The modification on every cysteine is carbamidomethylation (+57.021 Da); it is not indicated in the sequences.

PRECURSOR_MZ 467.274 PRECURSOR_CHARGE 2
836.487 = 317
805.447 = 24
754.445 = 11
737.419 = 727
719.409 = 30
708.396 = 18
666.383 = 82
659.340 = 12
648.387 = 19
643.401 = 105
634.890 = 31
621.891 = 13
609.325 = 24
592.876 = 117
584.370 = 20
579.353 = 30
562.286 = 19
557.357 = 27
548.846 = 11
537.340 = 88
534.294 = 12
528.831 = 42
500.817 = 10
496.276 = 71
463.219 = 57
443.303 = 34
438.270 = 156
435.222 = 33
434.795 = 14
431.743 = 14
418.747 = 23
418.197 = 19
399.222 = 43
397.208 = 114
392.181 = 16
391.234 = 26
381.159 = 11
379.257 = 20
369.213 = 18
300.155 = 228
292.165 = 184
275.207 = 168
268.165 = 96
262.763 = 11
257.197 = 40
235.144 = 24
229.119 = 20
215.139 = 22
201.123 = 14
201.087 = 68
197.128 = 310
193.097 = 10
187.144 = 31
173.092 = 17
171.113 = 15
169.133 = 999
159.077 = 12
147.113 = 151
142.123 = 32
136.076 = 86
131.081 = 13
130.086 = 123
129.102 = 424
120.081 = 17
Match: PVAEVYKK (99%)
Intensity explained: 85%
Cleavages seen: 7 of 7
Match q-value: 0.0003
Cleavage: one end was not made by the enzyme
Order taken from the database: none
Assigned peaks: 147.113 is y1, 275.207 is y2, 438.270 is y3, 537.340 is y4, 666.383 is y5, 737.419 is y6, 369.213 is y6^2+, 836.487 is y7, 418.747 is y7^2+, 197.128 is b2, 268.165 is b3, 397.208 is b4, 496.276 is b5, 659.340 is b6, 129.102 is y1-H2O, 130.086 is y1-NH3, 257.197 is y2-H2O, 719.409 is y6-H2O, 169.133 is a2, 171.113 is VA internal, 173.092 is AE-CO internal, 201.087 is AE internal, 201.123 is EV-CO internal, 229.119 is EV internal, 292.165 is YK internal, 300.155 is VAE internal, 391.234 is VYK internal, 392.181 is EVY internal, 399.222 is VAEV internal, 463.219 is AEVY internal, 136.076 is imm(Y)

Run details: Enzymatic digestion was performed using trypsin. Data were collected with HCD fragmentation on Orbitrap Exploris 480.